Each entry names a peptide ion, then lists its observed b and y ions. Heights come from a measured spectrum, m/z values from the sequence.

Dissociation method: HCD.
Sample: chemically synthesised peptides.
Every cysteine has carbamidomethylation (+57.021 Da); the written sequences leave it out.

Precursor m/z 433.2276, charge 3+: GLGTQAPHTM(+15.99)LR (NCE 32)
171.11  32.0 [b2]
175.12  21.0 [y1]
228.13  4.0 [b3]
288.20  21.0 [y2]
337.18  21.0 [y5++]
385.70  51.0 [y6++]
421.22  14.0 [y7++]
435.24  6.0 [y3]
485.25  5.0 [y8++]
535.77  6.0 [y9++]
536.29  28.0 [y4]
564.28  28.0 [y10++]
673.35  14.0 [y5]
770.40  100.0 [y6]
841.43  23.0 [y7]
969.49  4.0 [y8]

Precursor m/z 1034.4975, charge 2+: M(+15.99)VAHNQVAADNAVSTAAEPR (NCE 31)
247.11  12.0 [b2]
272.17  75.0 [y2]
318.15  15.0 [b3]
455.21  16.0 [b4]
569.25  11.0 [b5]
697.31  15.0 [b6]
731.37  30.0 [y7]
796.38  25.0 [b7]
875.93  60.0 [y17++]
911.45  43.0 [y18++]
1015.52  43.0 [y10]
1130.54  28.0 [y11]
1201.58  41.0 [y12]
1272.62  100.0 [y13]
1371.69  38.0 [y14]
1499.74  32.0 [y15]
1613.79  59.0 [y16]

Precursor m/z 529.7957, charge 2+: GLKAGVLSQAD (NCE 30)
134.04  72.0 [y1]
171.11  23.0 [b2]
205.08  100.0 [y2]
299.21  10.0 [b3]
320.21  21.0 [b7++]
333.14  14.0 [y3]
363.73  21.0 [b8++]
370.24  18.0 [b4]
420.17  19.0 [y4]
427.27  8.0 [b5]
427.76  13.0 [b9++]
463.28  20.0 [b10++]
526.33  87.0 [b6]
533.26  8.0 [y5]
639.42  93.0 [b7]
726.45  31.0 [b8]
854.51  64.0 [b9]
888.48  28.0 [y9]

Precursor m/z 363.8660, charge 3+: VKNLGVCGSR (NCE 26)
175.12  5.0 [y1]
228.17  2.0 [b2]
240.11  21.0 [y4++]
256.66  1.0 [b5++]
262.15  5.0 [y2]
289.64  3.0 [y5++]
319.17  42.0 [y3]
342.21  2.0 [b3]
455.30  1.0 [b4]
479.20  100.0 [y4]
495.76  20.0 [y9++]
512.32  27.0 [b5]
578.27  8.0 [y5]
611.39  7.0 [b6]
635.29  8.0 [y6]
748.38  3.0 [y7]
862.42  4.0 [y8]

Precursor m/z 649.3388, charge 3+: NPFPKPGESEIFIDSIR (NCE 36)
175.12  20.0 [y1]
212.10  13.0 [b2]
288.20  4.0 [y2]
359.17  19.0 [b3]
375.24  59.0 [y3]
375.71  1.0 [y6++]
456.22  1.0 [b4]
490.26  61.0 [y4]
542.26  3.0 [b10++]
584.32  1.0 [b5]
603.35  66.0 [y5]
681.85  12.0 [y12++]
745.90  6.0 [y13++]
750.41  100.0 [y6]
794.42  4.0 [y14++]
863.50  25.0 [y7]
867.44  1.0 [b8]
867.96  2.0 [y15++]
954.47  2.0 [b9]
992.54  7.0 [y8]
1079.57  7.0 [y9]
1083.51  12.0 [b10]
1196.59  2.0 [b11]
1208.62  2.0 [y10]
1265.64  5.0 [y11]
1362.69  21.0 [y12]

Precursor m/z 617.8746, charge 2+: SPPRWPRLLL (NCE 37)
132.10  42.5 [y1]
185.09  87.5 [b2]
245.19  27.5 [y2]
438.25  30.0 [b4]
439.24  100.0 [b7++]
495.79  17.5 [b8++]
525.83  27.5 [y8++]
552.33  40.0 [b9++]
574.36  45.0 [y9++]
611.42  55.0 [y5]
624.33  20.0 [b5]
797.50  72.5 [y6]
1050.66  27.5 [y8]